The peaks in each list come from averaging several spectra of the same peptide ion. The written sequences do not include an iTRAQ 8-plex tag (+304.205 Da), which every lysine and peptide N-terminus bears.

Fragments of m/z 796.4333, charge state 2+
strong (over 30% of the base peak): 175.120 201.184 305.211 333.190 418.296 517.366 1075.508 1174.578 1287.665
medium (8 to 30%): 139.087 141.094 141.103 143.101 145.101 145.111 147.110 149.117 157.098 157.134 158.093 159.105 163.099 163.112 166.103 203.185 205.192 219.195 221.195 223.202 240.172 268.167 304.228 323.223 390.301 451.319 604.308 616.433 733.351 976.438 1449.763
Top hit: IVVNEEVGDTGR (99%)
Mods: only the fixed ones
Calculated mass: 1590.8520 Da
Explained intensity: 50%
Bond coverage: 7 of 11
Order not shown by the fragments: N4-E5, V7-D9, T10-G11
Identified fragments:
y1 175.120
y3 333.190
y6 604.308
y7 733.351
y9 976.438
y10 1075.508
y11 1174.578
b1 418.296
b2 517.366
b3 616.433
y1-NH3 158.093
a1 390.301
internal VG 157.098
cleaved tag 305.211

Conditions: The biological material was derived from Escherichia coli. Peptides were fragmented with HCD.